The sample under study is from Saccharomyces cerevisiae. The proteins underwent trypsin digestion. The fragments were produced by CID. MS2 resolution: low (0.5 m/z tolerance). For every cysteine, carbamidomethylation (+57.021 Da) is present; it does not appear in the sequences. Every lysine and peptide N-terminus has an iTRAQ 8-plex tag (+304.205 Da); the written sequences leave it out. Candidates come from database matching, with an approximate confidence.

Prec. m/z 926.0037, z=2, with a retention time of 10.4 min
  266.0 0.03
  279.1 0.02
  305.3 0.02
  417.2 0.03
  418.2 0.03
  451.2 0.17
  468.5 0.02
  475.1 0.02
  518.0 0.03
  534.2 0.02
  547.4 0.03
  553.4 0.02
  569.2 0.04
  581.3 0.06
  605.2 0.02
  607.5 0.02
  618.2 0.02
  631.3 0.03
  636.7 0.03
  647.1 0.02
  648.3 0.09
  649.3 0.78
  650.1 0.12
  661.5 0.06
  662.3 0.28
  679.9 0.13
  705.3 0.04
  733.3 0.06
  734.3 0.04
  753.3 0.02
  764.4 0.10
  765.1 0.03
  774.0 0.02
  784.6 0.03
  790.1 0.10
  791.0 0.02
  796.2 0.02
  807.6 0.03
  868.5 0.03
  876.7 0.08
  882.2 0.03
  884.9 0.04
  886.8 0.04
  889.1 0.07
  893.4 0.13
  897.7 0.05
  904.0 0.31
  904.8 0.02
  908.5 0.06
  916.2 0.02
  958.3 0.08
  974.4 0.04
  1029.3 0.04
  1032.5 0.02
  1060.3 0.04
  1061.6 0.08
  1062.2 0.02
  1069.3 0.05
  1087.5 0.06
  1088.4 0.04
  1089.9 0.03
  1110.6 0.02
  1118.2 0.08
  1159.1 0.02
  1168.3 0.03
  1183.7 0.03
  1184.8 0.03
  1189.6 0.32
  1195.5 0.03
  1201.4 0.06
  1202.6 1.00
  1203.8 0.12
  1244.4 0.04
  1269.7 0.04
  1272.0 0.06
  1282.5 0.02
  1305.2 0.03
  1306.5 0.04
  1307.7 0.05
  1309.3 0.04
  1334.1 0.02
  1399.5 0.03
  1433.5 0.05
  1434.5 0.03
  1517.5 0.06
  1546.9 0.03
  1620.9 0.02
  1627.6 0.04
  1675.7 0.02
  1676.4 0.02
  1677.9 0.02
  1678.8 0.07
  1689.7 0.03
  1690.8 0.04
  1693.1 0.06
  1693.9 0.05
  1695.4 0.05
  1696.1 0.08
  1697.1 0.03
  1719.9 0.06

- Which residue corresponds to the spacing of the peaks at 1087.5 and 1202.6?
  The residue matching the gap of 115.1 is aspartate (D), residue mass 115.0.

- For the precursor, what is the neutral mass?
  1849.993 Da, found by subtracting 1.00728 from the m/z and multiplying the difference by 2.

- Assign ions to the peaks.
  {"y1": 451.2, "y2-H2O": 534.2, "b2": 547.4, "y3-H2O": 631.3, "y3": 649.3, "y3 M+1": 650.1, "b3": 662.3, "a4": 705.3, "b4": 733.3, "y4": 764.4, "b5": 790.1, "b5 M+1": 791.0, "y5": 893.4, "b7": 958.3, "y7": 1061.6, "b8": 1087.5, "b8 M+1": 1088.4, "y9": 1189.6, "b9": 1202.6, "b9 M+1": 1203.8}

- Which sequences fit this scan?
  LEDAGPAEDPTK (0.99)

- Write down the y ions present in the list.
  y1, y3, y4, y5, y7 and y9.

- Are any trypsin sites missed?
  None were missed.